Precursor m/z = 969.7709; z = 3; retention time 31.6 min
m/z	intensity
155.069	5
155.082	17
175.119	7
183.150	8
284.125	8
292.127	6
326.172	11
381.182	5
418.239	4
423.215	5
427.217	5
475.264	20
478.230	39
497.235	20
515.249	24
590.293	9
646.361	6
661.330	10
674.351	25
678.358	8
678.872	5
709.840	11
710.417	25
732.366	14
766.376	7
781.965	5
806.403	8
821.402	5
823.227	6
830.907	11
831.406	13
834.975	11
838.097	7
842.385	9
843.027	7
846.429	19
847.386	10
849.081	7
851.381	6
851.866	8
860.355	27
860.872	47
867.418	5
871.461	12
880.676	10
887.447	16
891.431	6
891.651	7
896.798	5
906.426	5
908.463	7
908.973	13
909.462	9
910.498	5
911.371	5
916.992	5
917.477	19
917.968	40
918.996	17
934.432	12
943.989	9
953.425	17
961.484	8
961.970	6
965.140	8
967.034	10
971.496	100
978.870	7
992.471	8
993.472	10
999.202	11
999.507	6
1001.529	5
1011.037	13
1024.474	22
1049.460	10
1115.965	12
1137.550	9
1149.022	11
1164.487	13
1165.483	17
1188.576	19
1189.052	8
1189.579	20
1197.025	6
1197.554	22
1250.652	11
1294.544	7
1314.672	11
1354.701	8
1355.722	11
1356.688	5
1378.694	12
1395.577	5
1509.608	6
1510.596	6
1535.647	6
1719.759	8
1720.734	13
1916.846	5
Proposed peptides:
#1 TGSPTAPPPADPVPLDTEDDSDAADGTAAR: 99%
Modifications: none | Molecular formula: C120H187N33O51 | Monoisotopic mass: 2906.3054 Da | Precursor error: -5.0 ppm | Cleavages seen: 15 of 29 | Observed mass: 2906.291 Da | Order taken from the database: T1-A6, A10-D11, P12-V13, P14-L15, D16-E18, T27-A29
Fragment ions: 175.119 -> y1, 284.125 -> internal PAD, 326.172 -> internal PLD, 418.239 -> y4, 427.217 -> internal PLDT, 475.264 -> y5, 478.230 -> internal PPPAD, 497.235 -> b6-18, 515.249 -> b6, 590.293 -> y6, 661.330 -> y7, 732.366 -> y8, 806.403 -> b9, 847.386 -> y9, 851.866 -> y17-17^2, 860.355 -> y17^2, 934.432 -> y10, 992.471 -> b11, 993.472 -> b11 M+1, 1049.460 -> y11, 1164.487 -> y12, 1165.483 -> y12 M+1, 1188.576 -> b13, 1189.579 -> b13 M+1, 1197.025 -> y24^2, 1509.608 -> y15, 1719.759 -> y17

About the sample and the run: The peptides result from digestion with trypsin. The peptide ions were fragmented by HCD; the mass spectrometer was LTQ Orbitrap Elite.